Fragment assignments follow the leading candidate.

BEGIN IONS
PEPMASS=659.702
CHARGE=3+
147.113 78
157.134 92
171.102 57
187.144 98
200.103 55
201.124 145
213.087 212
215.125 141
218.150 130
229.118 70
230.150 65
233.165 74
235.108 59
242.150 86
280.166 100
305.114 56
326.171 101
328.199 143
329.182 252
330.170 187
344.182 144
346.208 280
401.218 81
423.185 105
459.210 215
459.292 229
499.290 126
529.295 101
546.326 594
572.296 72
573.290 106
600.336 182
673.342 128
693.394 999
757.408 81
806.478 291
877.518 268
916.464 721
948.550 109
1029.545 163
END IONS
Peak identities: 147.11 is y1; 218.15 is y2; 346.21 is y3; 459.29 is y4; 230.15 is y4^2+; 546.33 is y5; 693.39 is y6; 806.48 is y7; 877.52 is y8; 948.55 is y9; 344.18 is b3; 459.21 is b4; 572.30 is b5; 673.34 is b6; 401.22 is b7^2+; 916.46 is b8; 1029.55 is b9; 201.12 is y2-NH3; 328.20 is y3-H2O; 329.18 is y3-NH3; 529.30 is y5-NH3; 213.09 is b2-H2O; 326.17 is b3-H2O; 200.10 is int. QA; 229.12 is int. ID; 235.11 is int. FS; 242.15 is int. IQ
Assignment: (+42.01)-STIDITKDLAALFSIQAK, 0.99
Formula: C89H149N21O29
Theoretical neutral mass: 1976.0830 Da
Intensity explained: 80%
Bond coverage: 15 of 17

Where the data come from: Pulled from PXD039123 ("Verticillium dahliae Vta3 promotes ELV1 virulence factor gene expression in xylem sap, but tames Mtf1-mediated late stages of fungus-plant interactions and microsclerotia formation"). The biological source of the sample is Verticillium dahliae JR2. The study examines how the transcription factor Vta3 of the tomato wilt fungus Verticillium dahliae controls virulence genes and the regulator Mtf1. For proteomics, GFP-Trap pull-downs from the wild type, a free-GFP strain and a Vta3-GFP strain tested whether Mtf1 co-purifies with Vta3. Sample conditions: strain: JR2; material: mycelium; medium: potato dextrose medium; time: 5 days growth; extract: GFP-Trap pull-down eluate. The digestion used trypsin. MS/MS acquired on Q Exactive HF. Where isotope peaks gave a fragment's charge, it was converted to its singly charged m/z.